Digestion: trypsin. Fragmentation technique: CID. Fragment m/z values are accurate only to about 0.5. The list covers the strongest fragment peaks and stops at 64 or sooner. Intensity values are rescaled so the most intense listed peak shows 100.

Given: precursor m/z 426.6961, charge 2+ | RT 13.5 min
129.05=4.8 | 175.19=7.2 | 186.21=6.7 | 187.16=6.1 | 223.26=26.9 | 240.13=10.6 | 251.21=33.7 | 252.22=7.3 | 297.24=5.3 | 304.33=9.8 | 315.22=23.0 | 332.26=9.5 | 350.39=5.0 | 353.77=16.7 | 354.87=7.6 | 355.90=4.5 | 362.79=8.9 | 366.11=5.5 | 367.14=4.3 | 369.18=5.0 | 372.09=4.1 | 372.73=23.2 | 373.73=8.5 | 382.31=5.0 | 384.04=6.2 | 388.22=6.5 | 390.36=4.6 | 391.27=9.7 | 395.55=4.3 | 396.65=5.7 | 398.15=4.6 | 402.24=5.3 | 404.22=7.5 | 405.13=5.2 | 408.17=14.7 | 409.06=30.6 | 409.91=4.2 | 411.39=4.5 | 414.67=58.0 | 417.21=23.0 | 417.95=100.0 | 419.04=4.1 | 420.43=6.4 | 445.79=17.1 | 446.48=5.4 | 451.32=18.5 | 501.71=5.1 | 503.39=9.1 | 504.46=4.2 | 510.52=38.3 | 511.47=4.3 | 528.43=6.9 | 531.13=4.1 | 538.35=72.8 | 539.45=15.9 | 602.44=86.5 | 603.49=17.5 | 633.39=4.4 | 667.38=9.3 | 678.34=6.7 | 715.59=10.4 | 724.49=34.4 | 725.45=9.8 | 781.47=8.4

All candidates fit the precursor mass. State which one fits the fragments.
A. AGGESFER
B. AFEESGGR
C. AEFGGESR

A.

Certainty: 99%
Marked peaks:
- 175.19: y1 +R
- 304.33: y2 +E
- 451.32: y3 +F
- 538.35: y4 +S
- 667.38: y5 +E
- 724.49: y6 +G
- 362.79: y6(2+)
- 781.47: y7 +G
- 391.27: y7(2+)
- 129.05: b2 +AG
- 186.21: b3 +G
- 315.22: b4 +E
- 402.24: b5 +S
- 678.34: b7 +FE
- 353.77: y6-18(2+)
- 297.24: b4-18
- 417.95: p-18(2+)
- 539.45: y4 13C
- 725.45: y6 13C